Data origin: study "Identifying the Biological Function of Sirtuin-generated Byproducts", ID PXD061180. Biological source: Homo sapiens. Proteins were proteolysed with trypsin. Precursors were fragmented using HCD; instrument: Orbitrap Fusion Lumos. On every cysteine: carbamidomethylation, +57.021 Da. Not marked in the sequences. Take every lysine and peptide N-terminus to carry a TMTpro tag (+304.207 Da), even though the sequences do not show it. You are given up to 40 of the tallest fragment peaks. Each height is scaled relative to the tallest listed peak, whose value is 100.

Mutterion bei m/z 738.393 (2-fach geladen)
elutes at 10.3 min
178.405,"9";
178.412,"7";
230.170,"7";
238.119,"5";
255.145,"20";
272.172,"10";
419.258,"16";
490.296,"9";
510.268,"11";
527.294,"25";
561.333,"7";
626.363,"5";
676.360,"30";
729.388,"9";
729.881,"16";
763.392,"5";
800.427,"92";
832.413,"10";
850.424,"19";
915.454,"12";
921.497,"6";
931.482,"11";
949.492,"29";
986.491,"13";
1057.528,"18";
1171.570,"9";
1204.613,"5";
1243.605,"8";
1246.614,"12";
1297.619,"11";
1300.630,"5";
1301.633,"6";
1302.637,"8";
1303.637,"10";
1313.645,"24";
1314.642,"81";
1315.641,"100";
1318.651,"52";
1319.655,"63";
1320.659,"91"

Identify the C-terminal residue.
Arginine (R).

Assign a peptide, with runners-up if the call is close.
  NAADSSVPSAPR - very high

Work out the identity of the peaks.
800.427	y8
676.360	b4
949.492	b7
527.294	y5
255.145	y2-NH3
850.424	b6
1057.528	y11
419.258	b1
729.881	parent-NH3^2
986.491	y10
915.454	y9
510.268	y5-NH3
931.482	b7-H2O
832.413	b6-H2O
272.172	y2
729.388	parent-H2O^2
490.296	b2
561.333	b3
921.497	a7
1204.613	b10
763.392	b5
626.363	y6

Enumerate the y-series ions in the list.
y2, y5, y6, y8, y9, y10 and y11.